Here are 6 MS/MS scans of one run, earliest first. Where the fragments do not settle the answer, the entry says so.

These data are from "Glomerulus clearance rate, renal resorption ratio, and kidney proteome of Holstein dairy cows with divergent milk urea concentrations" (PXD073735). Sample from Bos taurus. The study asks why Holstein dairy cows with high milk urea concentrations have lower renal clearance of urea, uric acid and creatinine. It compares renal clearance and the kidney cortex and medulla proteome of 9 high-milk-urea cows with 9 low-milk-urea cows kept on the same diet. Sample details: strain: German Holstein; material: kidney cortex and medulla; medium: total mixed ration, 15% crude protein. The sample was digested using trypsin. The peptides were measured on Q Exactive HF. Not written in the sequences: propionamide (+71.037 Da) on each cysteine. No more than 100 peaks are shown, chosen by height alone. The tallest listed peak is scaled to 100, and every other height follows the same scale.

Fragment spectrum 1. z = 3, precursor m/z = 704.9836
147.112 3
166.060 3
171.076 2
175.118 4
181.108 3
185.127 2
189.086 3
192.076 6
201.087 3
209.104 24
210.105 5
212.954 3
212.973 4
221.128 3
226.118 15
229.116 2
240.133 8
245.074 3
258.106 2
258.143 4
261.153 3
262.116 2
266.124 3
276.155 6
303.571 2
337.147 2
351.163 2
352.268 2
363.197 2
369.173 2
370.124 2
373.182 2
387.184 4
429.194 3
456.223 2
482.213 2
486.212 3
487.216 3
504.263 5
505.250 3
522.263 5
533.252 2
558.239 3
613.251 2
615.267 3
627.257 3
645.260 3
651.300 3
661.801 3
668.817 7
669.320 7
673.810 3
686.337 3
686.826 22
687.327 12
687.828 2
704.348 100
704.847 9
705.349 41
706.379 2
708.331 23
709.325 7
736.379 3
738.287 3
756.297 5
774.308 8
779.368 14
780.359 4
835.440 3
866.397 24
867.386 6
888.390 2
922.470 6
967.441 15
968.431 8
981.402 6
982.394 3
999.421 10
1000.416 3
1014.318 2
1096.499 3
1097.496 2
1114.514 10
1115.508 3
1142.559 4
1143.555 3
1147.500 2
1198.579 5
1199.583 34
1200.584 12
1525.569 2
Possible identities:
* EKEE(me)DEPQFTSAGENFNK | 0.75
* EKEED(me)EPQFTSAGENFNK | 0.10
* EKEEDE(me)PQFTSAGENFNK | 0.05
These differ only in where the modification sits.
Annotated peaks, taking the likeliest candidate: 866.397 (y8+), 708.331 (y6+), 967.441 (y9+), 779.368 (y7+), 1114.514 (y10+), 999.421 (b8+), 240.133 (b2-H2O+), 774.308 (b6+), 981.402 (b8-H2O+), 756.297 (b6-H2O+), 522.263 (y4+), 258.143 (b2+), 387.184 (b3+), 1096.499 (y10-H2O+), 651.300 (y5+), 147.112 (y1+), 261.153 (y2+), 615.267 (b10-H2O++), 627.257 (b5-H2O+), 1115.508 (y10+ isotope), 661.801 (y12-NH3++), 1000.416 (b8+ isotope), 645.260 (b5+), 369.173 (b3-H2O+), 1097.496 (y10-H2O+ isotope), 373.182 (int(PQF)), 258.106 (int(AGE))

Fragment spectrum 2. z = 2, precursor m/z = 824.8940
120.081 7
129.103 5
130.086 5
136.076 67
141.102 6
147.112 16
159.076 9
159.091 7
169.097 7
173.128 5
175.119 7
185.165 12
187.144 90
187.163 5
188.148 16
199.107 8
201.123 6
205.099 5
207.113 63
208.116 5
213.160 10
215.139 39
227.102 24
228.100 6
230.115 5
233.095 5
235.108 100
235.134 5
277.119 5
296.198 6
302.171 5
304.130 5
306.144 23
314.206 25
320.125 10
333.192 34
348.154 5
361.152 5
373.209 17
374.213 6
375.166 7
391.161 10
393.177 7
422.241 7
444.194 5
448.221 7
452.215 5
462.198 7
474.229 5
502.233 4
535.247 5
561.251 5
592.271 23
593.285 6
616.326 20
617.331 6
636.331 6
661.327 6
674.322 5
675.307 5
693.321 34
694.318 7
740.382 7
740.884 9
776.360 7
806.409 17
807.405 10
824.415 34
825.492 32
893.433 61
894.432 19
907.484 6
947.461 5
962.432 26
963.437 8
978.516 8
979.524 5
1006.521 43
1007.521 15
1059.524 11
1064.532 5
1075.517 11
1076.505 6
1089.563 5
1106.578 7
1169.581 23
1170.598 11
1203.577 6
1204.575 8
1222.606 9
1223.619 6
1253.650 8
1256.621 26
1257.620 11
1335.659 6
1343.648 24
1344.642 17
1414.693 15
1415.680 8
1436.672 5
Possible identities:
* YAASSYLSLTGSDWK | 0.75
Annotated peaks: 235.108 (b2+), 187.144 (int(LT-CO)), 136.076 (imm(Y)), 207.113 (a2+), 893.433 (y8+), 1006.521 (y9+), 215.139 (int(LT)), 333.192 (y2+), 693.321 (y6+), 1256.621 (y11+), 314.206 (int(LSL)), 1343.648 (y12+), 1169.581 (y10+), 306.144 (b3+), 592.271 (y5+), 894.432 (y8+ isotope), 1344.642 (y12+ isotope), 806.409 (y7+), 147.112 (y1+), 188.148 (int(LT-CO) isotope), 1414.693 (y13+), 1007.521 (y9+ isotope), 1257.620 (y11+ isotope), 159.076 (int(AS)), 159.091 (imm(W)), 375.166 (b4-H2O+), 462.198 (b5-H2O+), 448.221 (y3+), 393.177 (b4+), 296.198 (int(LSL-H2O)), 201.123 (int(LS)), 129.103 (y1-H2O+), 535.247 (y4+), 130.086 (y1-NH3+), 173.128 (int(LS-CO)), 302.171 (int(SLT)), 208.116 (a2+ isotope), 230.115 (int(AAS)), 675.307 (y6-H2O+)

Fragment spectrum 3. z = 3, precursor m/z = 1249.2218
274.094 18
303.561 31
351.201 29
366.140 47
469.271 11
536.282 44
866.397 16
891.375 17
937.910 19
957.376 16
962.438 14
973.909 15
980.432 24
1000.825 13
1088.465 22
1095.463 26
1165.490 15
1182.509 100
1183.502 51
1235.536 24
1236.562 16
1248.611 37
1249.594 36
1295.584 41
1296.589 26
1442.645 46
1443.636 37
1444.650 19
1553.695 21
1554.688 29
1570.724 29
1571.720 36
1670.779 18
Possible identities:
* FCGSHPSSTLFTSDNQM(ox)FVQFISDNSNEGQGFK picked at isotope +2 | 0.65
* FCGSHPSSTLFTSDN(deam)QM(ox)FVQFISDNSNEGQGFK picked at isotope +1 | 0.15
* FCGSHPSSTLFTSDNQ(deam)M(ox)FVQFISDNSNEGQGFK picked at isotope +1 | 0.05
Either deamidation, or the instrument picked a heavier isotope.
Annotated peaks, taking the likeliest candidate: 1182.509 (y11+), 1442.645 (y13+), 536.282 (y5+), 1295.584 (y12+), 1443.636 (y13+ isotope), 1571.720 (y14+ isotope), 351.201 (y3+), 1554.688 (y14-NH3+ isotope), 1570.724 (y14+), 1296.589 (y12+ isotope), 1095.463 (y10+), 1235.536 (b11+), 980.432 (y9+), 1088.465 (b10+), 1553.695 (y14-NH3+), 1444.650 (y13+ 2nd isotope), 866.397 (y8+), 957.376 (b9-H2O+), 1165.490 (y11-NH3+), 962.438 (y9-H2O+)

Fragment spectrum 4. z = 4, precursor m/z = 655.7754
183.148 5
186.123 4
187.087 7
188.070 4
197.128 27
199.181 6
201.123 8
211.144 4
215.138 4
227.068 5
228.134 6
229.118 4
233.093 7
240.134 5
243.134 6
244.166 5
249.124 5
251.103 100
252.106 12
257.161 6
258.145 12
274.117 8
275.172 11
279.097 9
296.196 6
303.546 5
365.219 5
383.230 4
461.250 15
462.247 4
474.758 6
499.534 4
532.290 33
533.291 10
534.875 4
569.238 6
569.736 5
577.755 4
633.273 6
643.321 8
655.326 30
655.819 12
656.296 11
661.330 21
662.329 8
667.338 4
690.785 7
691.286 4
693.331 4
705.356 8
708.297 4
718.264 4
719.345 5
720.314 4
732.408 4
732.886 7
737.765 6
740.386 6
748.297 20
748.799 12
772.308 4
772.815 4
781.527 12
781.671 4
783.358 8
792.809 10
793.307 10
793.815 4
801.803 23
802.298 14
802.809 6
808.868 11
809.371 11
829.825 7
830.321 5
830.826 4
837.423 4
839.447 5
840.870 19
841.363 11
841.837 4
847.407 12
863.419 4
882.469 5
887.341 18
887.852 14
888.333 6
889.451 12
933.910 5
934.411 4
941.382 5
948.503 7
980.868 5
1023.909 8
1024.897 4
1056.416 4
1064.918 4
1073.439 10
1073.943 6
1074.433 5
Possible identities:
* DYPVVSIEDPFDQDDWEAWQK with a calcium ion in place of two protons (+37.947 Da) (unlocalised) | 0.90
Annotated peaks: 251.103 (a2+), 532.290 (y4+), 801.803 (y12++), 661.330 (b6+), 461.250 (y3+), 802.298 (y12++ isotope), 258.145 (y2-NH3+), 847.407 (y6+), 252.106 (a2+ isotope), 275.172 (y2+), 533.291 (y4+ isotope), 793.307 (y12-H2O++ isotope), 1073.439 (y17++), 792.809 (y12-H2O++), 279.097 (b2+), 643.321 (b6-H2O+), 662.329 (b6+ isotope), 1023.909 (y16++), 296.196 (int(PVV)), 1073.943 (y17++ isotope), 257.161 (y2-H2O+), 1064.918 (y17-NH3++), 793.815 (y12-H2O++ 2nd isotope), 383.230 (int(PVVS))

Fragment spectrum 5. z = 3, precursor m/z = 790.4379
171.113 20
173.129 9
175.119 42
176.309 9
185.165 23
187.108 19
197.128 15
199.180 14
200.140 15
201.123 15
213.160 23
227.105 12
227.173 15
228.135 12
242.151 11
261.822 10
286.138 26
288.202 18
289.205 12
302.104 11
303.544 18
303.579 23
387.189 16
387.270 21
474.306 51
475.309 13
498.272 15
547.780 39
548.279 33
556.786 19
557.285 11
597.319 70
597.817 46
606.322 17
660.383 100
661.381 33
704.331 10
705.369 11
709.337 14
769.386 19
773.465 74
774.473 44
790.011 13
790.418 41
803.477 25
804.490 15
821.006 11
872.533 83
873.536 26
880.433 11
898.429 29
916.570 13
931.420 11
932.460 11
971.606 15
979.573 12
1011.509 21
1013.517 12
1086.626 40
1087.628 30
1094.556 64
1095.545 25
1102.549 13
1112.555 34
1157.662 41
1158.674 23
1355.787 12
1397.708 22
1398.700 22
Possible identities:
* TPWLVGDELTVADVVLWSVLR picked at isotope +1 | 0.99
Mods: none; Cleavages seen: 15 of 20
Annotated peaks: 660.383 (y5+), 872.533 (y7+), 773.465 (y6+), 1094.556 (b10-H2O+), 474.306 (y4+), 774.473 (y6+ isotope), 175.119 (y1+), 1157.662 (y10+), 1086.626 (y9+), 1112.555 (b10+), 661.381 (y5+ isotope), 1087.628 (y9+ isotope), 898.429 (b8+), 286.138 (int(VAD)), 873.536 (y7+ isotope), 1158.674 (y10+ isotope), 185.165 (int(LV-CO)), 213.160 (int(LV)), 1398.700 (b13+ isotope), 1397.708 (b13+), 387.270 (y3+), 1011.509 (b9+), 171.113 (a2+), 769.386 (b7+), 187.108 (int(SV)), 288.202 (y2+), 387.189 (int(TVAD)), 201.123 (int(TV)), 498.272 (b4+), 971.606 (y8+), 475.309 (y4+ isotope), 173.129 (int(TV-CO))

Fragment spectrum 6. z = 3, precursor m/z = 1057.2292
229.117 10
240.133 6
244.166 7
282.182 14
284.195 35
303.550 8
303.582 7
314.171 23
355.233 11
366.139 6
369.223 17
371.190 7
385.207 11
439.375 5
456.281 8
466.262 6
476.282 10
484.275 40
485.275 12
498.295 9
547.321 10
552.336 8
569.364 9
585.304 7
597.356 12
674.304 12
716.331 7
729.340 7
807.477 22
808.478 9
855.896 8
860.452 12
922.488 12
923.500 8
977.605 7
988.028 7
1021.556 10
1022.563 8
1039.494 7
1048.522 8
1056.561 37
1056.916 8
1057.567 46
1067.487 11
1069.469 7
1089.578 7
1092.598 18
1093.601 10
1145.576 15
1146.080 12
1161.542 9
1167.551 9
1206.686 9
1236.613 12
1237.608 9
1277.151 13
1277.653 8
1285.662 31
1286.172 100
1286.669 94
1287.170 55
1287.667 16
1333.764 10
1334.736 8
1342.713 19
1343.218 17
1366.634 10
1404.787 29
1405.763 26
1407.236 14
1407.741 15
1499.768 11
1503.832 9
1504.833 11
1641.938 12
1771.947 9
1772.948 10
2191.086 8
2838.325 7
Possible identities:
* AVLAELPALVSESDMHVAQ(deam)LAVDFLATVTR picked at isotope +2 | 0.90
Mods: deamidation on Q19; Cleavages seen: 15 of 29
Annotated peaks: 1286.172 (y24++), 1286.669 (y24++ isotope), 1287.170 (y24++ 2nd isotope), 484.275 (b5+), 1056.561 (prec+++), 284.195 (b3+), 1405.763 (y13+), 314.171 (int(LAE)), 807.477 (y7+), 1342.713 (y25++), 1092.598 (y10+), 1343.218 (y25++ isotope), 1287.667 (y24++ 3rd isotope), 1145.576 (y21++), 1407.741 (y26++ isotope), 1407.236 (y26++), 282.182 (int(LPA)), 1277.151 (y24-H2O++), 597.356 (b6+), 1146.080 (y21++ isotope), 922.488 (y8+), 485.275 (b5+ isotope), 1504.833 (y14+), 355.233 (b4+), 385.207 (int(AQ(deam)LA)), 476.282 (y4+), 1093.601 (y10+ isotope), 1021.556 (y9+), 547.321 (y5+), 808.478 (y7+ isotope), 569.364 (a6+), 1022.563 (y9+ isotope), 2191.086 (y20+), 1334.736 (y12+), 1277.653 (y24-H2O++ isotope), 456.281 (a5+), 977.605 (b10+), 466.262 (b5-H2O+)